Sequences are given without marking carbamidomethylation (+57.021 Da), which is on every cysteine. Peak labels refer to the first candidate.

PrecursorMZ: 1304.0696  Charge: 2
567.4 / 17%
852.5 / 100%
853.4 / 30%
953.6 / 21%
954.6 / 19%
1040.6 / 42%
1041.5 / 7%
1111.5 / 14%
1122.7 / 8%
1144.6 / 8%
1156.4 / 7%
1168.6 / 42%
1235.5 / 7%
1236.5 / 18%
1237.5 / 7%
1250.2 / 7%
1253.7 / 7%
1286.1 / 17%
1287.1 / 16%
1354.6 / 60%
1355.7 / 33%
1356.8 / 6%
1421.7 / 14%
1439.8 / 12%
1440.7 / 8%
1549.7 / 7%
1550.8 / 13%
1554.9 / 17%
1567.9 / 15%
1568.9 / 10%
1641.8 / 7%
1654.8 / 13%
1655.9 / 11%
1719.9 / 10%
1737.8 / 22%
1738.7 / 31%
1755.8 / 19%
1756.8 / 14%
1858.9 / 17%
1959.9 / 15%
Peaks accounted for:
y4 567.4
y7 852.5
y7 isotope 853.4
y8 953.6
y9 1040.6
y9 isotope 1041.5
y10 1111.5
b11-H2O 1122.7
y11 1168.6
b12-H2O 1235.5
b12-NH3 1236.5
b12-NH3 isotope 1237.5
b12 1253.7
y12 1354.6
y12 isotope 1355.7
b13-H2O 1421.7
b13 1439.8
b13 isotope 1440.7
b15-H2O 1549.7
b15-NH3 1550.8
y14 1554.9
b15 1567.9
b15 isotope 1568.9
y15 1641.8
b16 1654.8
b16 isotope 1655.9
b17-H2O 1737.8
b17-NH3 1738.7
b17 1755.8
b17 isotope 1756.8
y17 1858.9
y18 1959.9
Hits:
#1 MM[Oxidation]IANATGCSSIWGASTPSTPYCK: 0.80
#2 M[Oxidation]MIANATGCSSIWGASTPSTPYCK: 0.05
Positional isomers that this scan does not fully resolve.
Source protein: Pyruvate:ferredoxin oxidoreductase (nifJ, A0AAC9W427); Protein positions: 833-856

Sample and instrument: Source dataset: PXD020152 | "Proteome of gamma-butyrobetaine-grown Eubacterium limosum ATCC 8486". organism=Eubacterium limosum. Conditions of this sample: strain: ATCC 8486; genome: CP019962.1; material: cells; treatment: gamma-butyrobetaine as growth substrate; dose: 50 mM; medium: defined anaerobic low salt medium. Cleavage enzyme: trypsin. Which instrument? Orbitrap Fusion. Fragment masses are of low resolution, good to about 0.5 m/z.